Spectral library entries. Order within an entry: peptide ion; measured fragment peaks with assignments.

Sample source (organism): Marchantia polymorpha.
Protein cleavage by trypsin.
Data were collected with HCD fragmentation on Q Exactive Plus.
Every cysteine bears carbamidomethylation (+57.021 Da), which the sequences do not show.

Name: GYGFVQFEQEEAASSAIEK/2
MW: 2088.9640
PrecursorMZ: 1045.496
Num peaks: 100
101.071 17 Q immonium
110.071 17
120.081 37 F immonium
129.102 52 y1-H2O
136.075 24 Y immonium
147.112 22 y1
159.092 15
175.118 26
183.149 9
193.097 13 a2
197.128 9
205.097 15 int GF
210.024 11
212.140 9
219.078 9
221.091 19 b2
226.118 12
228.134 29 int VQ
240.133 8
245.096 12
258.146 9 y2-H2O
263.138 32
266.113 18
276.135 14 int QF
278.113 37 b3
288.203 11
304.164 12 int GFV
321.154 15
323.137 11
328.131 11
331.139 23
361.185 8
375.201 11 int FVQ
380.154 9
389.240 19 y3
397.185 56 a4
405.173 9 int QFE
413.150 22
422.204 13
425.181 42 b4
460.274 18 y4
479.225 15
490.259 8
496.182 25
496.253 46 a5
514.197 13
524.252 25 b5
536.211 23
547.303 15 y5
550.265 8
634.342 35 y6
635.277 10 b6-NH3
652.309 14 b6
683.280 8
705.374 28 y7
747.357 11
761.352 8
774.860 30 y14-H2O++
776.412 36 y8
781.357 10 b7-H2O
783.867 9 y14++
799.361 12
845.375 11
905.455 37 y9
961.011 14
987.435 9
1017.823 10
1034.495 39 y10
1036.028 8
1036.484 18 precursor-H2O++
1123.521 12
1138.554 10
1144.529 13 y11-H2O
1145.512 15 y11-NH3
1162.549 48 y11
1165.531 9
1170.552 13
1196.543 12
1197.057 20
1218.554 9
1235.574 9
1273.564 12
1289.590 12
1291.599 79 y12
1292.580 18
1301.612 12
1302.122 28
1394.138 9
1438.660 100 y13
1460.775 13
1480.687 9
1493.684 11
1494.655 9
1498.685 8
1548.678 16
1549.711 32 y14-NH3
1566.727 69 y14
1567.700 10
1665.773 18 y15
1901.047 8
ID confidence: probable